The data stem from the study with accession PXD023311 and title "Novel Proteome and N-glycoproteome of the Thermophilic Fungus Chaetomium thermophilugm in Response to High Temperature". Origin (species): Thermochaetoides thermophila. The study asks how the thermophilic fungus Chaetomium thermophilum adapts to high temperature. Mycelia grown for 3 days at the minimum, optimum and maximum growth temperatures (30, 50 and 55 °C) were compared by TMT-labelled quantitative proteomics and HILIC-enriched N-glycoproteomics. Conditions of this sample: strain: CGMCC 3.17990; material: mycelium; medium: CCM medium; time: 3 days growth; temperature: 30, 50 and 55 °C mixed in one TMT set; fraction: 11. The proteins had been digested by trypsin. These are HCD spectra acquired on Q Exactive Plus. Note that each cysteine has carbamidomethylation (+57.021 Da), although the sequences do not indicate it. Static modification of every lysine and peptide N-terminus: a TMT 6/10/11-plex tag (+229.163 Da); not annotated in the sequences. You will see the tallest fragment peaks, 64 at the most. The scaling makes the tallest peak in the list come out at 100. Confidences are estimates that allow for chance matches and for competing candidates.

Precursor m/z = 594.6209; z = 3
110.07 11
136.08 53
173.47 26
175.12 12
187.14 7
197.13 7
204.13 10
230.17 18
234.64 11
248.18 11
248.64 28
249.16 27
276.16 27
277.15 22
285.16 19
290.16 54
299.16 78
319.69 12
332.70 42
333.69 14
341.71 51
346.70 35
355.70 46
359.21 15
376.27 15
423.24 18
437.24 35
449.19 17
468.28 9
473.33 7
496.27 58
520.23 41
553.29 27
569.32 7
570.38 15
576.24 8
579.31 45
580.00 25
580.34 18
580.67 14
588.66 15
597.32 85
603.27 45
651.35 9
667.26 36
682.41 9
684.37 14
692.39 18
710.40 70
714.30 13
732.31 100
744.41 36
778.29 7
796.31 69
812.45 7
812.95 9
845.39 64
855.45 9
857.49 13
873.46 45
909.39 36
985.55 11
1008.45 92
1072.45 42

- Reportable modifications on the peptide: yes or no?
  Yes, it carries oxidation on M8.

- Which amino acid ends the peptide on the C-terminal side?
  Arginine, i.e. R.

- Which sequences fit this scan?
  EHTIYIEM(ox)ACNR, probability 99%

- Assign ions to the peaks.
  * 110.07 = imm H
* 136.08 = imm Y
* 175.12 = y1
* 230.17 = whole tag
* 248.64 = b2^2
* 290.16 = b3-H2O^2
* 299.16 = b3^2
* 346.70 = b4-H2O^2
* 355.70 = b4^2
* 359.21 = b1
* 437.24 = b5^2
* 449.19 = y3
* 468.28 = a2
* 496.27 = b2
* 520.23 = y4
* 569.32 = a3
* 579.31 = b3-H2O
* 597.32 = b3
* 603.27 = y5-CH4SO
* 667.26 = y5
* 682.41 = a4
* 692.39 = b4-H2O
* 710.40 = b4
* 732.31 = y6-CH4SO
* 778.29 = y6-H2O
* 796.31 = y6
* 845.39 = y7-CH4SO
* 855.45 = b5-H2O
* 873.46 = b5
* 909.39 = y7
* 1008.45 = y8-CH4SO
* 1072.45 = y8

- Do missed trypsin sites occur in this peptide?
  Zero.